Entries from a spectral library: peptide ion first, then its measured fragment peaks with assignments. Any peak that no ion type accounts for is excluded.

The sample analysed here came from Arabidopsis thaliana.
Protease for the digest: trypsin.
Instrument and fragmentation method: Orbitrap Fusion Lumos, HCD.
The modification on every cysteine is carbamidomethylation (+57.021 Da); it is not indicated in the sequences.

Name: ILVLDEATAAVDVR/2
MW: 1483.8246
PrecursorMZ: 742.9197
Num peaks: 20
175.12 11 y1
185.16 20 internal LV-CO
199.18 44 a2
213.16 16 internal LV
227.18 100 b2
229.12 6 internal LD
274.19 37 y2
326.24 50 b3
328.19 6 internal VLD
389.21 12 y3
429.20 5 internal LDEA
488.28 10 y4
559.32 19 y5
630.36 24 y6
731.41 40 y7
802.44 40 y8
931.49 38 y9
1046.51 93 y10
1159.60 81 y11
1258.67 44 y12
Confidence: 0.99